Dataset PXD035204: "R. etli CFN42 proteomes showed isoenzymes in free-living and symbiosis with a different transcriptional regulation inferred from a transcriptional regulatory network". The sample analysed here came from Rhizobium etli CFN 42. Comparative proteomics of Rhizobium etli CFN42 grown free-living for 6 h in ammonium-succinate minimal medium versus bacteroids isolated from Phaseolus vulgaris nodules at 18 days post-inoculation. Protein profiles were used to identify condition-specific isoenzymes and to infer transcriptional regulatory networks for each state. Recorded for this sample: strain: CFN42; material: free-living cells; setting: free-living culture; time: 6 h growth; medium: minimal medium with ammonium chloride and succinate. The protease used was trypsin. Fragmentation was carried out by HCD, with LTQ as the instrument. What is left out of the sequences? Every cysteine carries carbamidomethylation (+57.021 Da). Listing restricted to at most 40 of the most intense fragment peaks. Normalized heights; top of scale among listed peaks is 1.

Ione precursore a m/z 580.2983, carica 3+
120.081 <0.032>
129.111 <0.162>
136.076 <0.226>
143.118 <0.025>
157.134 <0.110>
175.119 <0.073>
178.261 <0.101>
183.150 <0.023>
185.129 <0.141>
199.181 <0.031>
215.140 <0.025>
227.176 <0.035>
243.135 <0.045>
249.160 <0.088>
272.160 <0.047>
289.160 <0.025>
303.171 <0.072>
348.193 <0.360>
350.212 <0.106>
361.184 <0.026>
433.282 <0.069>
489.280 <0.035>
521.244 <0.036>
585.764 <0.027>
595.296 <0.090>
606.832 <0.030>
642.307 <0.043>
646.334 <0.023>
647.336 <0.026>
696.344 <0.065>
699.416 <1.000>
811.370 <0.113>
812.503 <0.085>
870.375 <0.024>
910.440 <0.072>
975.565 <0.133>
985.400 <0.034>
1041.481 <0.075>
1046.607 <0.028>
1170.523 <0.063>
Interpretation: LATGLLEMVDTPHGER
P(correct): 0.99
Formula: C74H123N21O25S
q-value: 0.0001
Organism: Rhizobium etli
Residues the ladder does not order: L1-A2, T3-L5, P12-H13, G14-E15
Fragment assignments: y1 +R = 175.119; y3 +GE = 361.184; y5 +PH = 595.296; y6 +T = 696.344; y7 +D = 811.370; y8 +V = 910.440; y9 +M = 1041.481; y9^2 = 521.244; y10 +E = 1170.523; y10^2 = 585.764; y11^2 +L = 642.307; b2 +LA = 185.129; a2 = 157.134; internal-TGL = 272.160
Likely co-fragmented peptide: LAYIPLTVNR [z=2] - y2 = 289.160; b3 = 348.193; y4 = 489.280; y6 = 699.416; y7 = 812.503; y8 = 975.565; y9 = 1046.607